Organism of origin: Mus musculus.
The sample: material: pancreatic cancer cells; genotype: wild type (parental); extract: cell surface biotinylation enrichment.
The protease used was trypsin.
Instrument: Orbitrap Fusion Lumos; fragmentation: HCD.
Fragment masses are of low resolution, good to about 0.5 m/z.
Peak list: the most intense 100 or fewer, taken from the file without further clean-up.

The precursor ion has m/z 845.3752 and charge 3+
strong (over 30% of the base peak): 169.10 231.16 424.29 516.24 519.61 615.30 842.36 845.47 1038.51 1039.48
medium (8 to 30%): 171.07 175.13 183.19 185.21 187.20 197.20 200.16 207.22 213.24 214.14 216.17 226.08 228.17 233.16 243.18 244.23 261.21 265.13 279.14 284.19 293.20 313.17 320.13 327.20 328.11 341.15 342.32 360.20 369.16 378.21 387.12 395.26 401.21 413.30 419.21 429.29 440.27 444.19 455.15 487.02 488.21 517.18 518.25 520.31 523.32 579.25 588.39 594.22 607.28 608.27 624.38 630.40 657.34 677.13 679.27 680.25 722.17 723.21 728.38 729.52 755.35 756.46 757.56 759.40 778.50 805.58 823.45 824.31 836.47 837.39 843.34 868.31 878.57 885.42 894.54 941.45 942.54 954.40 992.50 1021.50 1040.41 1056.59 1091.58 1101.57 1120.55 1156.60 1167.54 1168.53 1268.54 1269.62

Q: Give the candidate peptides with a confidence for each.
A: YETNVDYSFFTEPVSCEVYNK
P(correct): 0.99

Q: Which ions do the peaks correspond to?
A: y2-H2O (243.18), y2 (261.21), a2 (265.13), b2 (293.20), y3 (424.29), y4 (523.32), b5 (607.28), y6 (755.35), y7 (842.36), y7 isotope (843.34), b7 (885.42), y8 (941.45), b8-H2O (954.40), y9-NH3 (1021.50), y9 (1038.51), y9 isotope (1039.48), y10 (1167.54), y10 isotope (1168.53), y11 (1268.54), y11 isotope (1269.62)

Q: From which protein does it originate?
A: Kin of IRRE-like protein 1 (Kirrel1, Q80W68), residues 304 to 324.

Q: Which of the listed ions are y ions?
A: y2, y3, y4, y6, y7, y8, y9, y10 and y11.

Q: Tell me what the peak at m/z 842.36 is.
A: You are looking at y7 at m/z 842.36, which corresponds to the last 7 residues (SCEVYNK), charge 1+.